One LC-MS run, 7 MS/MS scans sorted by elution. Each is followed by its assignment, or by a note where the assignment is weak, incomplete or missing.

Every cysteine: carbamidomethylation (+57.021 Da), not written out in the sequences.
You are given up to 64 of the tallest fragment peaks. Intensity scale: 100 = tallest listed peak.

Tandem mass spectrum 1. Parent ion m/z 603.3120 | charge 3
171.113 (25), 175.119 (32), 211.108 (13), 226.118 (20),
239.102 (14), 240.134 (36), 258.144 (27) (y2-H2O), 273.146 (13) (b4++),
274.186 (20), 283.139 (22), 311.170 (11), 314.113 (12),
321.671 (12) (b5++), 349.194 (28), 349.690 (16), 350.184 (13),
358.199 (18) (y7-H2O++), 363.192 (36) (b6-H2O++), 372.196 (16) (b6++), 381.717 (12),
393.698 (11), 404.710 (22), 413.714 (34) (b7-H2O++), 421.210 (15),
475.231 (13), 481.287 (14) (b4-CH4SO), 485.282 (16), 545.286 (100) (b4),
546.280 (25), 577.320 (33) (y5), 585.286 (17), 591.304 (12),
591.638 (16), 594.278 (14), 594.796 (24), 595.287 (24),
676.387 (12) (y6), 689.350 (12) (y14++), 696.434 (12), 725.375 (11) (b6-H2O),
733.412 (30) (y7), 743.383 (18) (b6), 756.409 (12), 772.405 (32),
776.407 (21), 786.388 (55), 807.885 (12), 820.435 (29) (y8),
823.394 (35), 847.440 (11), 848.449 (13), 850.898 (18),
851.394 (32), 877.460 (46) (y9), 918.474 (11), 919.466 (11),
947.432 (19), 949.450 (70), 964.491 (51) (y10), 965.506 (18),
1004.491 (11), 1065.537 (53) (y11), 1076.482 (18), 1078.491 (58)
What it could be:
#1 M[Oxidation]R[Methyl]INPTTSGSGVSTLEK, 0.85
Precursor error: -0.2 ppm
Cleavages seen: 10 of 16
Measured neutral mass: 1806.914 Da

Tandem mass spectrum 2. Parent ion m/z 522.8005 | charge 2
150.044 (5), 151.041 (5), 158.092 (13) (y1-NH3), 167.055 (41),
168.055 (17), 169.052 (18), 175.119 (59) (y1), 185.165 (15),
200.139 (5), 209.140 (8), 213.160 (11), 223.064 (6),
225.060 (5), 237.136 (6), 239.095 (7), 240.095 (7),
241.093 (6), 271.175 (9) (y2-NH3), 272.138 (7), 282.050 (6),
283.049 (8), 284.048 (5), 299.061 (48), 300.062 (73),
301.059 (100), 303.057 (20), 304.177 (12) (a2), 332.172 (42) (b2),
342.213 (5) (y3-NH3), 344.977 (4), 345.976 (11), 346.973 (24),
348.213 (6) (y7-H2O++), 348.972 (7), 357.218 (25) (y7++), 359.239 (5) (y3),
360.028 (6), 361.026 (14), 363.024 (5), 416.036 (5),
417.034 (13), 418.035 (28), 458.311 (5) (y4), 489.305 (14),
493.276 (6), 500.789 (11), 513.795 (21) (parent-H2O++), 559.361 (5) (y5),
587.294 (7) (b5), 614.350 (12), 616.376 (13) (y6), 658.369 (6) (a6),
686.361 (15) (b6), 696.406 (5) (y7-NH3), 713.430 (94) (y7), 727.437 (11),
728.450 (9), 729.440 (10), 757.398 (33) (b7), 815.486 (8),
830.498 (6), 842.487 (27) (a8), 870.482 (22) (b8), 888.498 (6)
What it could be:
#1 [Formyl]-FRPGTVALR, 0.85
Precursor error: -1.1 ppm
Cleavages seen: 7 of 8
Measured neutral mass: 1043.586 Da

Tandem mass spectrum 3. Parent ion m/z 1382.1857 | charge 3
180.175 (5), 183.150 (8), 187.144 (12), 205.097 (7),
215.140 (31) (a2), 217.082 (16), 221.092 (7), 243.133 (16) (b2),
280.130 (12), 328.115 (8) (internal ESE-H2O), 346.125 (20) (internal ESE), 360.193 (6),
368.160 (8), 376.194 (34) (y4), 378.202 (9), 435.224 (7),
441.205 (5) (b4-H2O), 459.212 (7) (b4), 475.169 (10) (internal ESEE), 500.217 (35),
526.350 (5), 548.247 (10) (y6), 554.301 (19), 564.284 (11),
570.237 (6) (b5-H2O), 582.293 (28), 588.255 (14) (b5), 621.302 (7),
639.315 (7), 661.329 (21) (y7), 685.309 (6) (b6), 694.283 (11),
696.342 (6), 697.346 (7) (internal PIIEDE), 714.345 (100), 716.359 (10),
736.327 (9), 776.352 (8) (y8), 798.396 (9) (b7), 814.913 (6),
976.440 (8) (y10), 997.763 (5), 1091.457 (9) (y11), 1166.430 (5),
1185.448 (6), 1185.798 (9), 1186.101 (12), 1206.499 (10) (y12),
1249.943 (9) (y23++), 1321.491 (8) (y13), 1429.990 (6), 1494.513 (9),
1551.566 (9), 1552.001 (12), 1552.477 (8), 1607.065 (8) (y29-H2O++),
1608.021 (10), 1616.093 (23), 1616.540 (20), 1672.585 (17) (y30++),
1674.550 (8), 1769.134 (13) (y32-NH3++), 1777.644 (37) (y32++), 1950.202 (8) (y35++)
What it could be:
#1 IESEEPIIEDEEDDDDEDDDDDKDDDDAEDLGDGSGR picked at isotope +3, 0.90
Cleavages seen: 14 of 36
Measured neutral mass: 4143.535 Da (M+3 peak)

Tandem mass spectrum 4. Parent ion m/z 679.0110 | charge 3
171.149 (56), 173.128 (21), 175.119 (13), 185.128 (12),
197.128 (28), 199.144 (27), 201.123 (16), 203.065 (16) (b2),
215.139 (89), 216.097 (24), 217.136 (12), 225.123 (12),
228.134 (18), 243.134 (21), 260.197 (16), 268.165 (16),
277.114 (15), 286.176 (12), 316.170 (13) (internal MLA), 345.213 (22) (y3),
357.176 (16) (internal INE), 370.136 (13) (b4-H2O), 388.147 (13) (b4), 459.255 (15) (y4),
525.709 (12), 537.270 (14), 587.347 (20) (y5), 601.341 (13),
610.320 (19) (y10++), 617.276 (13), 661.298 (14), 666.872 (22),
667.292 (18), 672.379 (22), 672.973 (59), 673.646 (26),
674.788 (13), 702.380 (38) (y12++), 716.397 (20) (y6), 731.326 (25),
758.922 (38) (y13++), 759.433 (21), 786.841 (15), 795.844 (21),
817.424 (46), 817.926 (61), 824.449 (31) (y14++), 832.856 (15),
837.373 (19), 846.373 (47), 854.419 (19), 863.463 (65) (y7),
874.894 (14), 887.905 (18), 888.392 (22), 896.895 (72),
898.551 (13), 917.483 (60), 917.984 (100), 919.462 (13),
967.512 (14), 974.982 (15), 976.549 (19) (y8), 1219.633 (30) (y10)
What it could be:
#1 SN[Deamidated]GQMLAINEIFEKNPTK, 0.95
Precursor error: +1.0 ppm
Cleavages seen: 11 of 17
Measured neutral mass: 2034.011 Da

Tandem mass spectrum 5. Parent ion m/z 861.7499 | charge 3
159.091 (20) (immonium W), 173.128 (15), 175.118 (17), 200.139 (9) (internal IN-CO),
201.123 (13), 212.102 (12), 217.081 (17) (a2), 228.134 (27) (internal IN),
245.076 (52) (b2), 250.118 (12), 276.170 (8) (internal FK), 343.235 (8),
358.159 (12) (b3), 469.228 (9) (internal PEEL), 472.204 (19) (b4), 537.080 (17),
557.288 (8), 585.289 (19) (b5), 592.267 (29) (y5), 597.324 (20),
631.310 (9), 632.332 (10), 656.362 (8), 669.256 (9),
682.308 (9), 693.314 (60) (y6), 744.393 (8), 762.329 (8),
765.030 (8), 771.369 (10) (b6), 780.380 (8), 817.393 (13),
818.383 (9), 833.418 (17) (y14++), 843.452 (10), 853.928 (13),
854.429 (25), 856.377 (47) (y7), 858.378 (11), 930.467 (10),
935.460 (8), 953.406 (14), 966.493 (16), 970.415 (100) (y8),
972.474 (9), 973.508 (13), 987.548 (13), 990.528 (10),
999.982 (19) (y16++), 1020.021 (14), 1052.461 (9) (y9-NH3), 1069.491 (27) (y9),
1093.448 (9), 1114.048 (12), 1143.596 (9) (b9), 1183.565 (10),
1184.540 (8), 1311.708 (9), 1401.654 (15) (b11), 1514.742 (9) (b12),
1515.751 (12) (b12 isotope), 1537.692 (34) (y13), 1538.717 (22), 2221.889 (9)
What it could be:
#1 DEINLWFKPEELVNYTSNS[Formyl]EK, 0.45
#2 DEINLWFKPEELVNYTS[Formyl]NSEK, 0.40
Too few site-determining ions to place the modification firmly.
Measured neutral mass: 2582.228 Da

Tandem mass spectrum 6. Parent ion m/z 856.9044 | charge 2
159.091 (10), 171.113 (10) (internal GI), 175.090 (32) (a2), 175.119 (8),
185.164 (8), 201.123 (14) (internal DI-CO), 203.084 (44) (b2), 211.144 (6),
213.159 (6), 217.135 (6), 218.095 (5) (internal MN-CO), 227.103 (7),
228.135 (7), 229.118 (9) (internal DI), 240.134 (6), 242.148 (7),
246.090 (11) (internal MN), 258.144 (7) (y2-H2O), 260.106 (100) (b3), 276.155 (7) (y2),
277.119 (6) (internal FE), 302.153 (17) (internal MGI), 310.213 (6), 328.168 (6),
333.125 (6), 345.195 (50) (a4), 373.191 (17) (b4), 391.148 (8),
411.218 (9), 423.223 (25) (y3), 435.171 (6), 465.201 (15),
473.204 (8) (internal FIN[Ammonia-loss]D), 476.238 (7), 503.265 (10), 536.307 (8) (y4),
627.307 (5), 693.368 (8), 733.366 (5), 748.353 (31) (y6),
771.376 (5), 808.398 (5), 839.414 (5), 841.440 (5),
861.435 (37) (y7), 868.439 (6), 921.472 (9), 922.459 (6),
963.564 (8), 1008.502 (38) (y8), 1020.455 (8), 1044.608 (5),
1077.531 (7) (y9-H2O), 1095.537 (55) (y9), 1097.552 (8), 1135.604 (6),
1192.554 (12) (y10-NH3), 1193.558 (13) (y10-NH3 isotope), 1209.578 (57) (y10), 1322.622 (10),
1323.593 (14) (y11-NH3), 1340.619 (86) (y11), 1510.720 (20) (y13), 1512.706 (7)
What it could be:
#1 AMGIMNSFIN[Ammonia-loss]DIFEK, 0.75
Measured neutral mass: 1711.794 Da

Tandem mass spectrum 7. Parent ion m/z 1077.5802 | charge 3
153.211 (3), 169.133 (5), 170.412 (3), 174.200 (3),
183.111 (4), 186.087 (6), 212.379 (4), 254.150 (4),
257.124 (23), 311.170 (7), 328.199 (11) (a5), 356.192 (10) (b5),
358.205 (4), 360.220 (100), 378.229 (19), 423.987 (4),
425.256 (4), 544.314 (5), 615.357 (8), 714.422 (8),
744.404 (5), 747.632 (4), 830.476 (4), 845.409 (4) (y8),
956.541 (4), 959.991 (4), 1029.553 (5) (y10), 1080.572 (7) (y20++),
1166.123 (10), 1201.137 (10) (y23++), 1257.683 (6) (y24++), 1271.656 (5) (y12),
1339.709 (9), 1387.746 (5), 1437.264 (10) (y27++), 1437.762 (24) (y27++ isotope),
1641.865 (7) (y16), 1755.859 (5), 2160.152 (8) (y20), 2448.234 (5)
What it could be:
#1 VGAGAPVYLAAVLEYLAAEVLELAGNAARDNK picked at isotope +2, 0.90
Cleavages seen: 8 of 31
Measured neutral mass: 3229.719 Da (M+2 peak)

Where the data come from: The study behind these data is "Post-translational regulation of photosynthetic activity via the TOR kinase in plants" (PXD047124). Derived from Nicotiana benthamiana. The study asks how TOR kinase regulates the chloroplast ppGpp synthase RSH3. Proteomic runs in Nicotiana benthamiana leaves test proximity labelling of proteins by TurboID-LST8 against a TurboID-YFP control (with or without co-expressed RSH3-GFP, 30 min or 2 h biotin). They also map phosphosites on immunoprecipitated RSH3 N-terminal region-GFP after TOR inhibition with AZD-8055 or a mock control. Sample details: material: leaf. Proteolytic enzyme: trypsin. The fragmentation method was HCD, and the measurements were made on Q Exactive.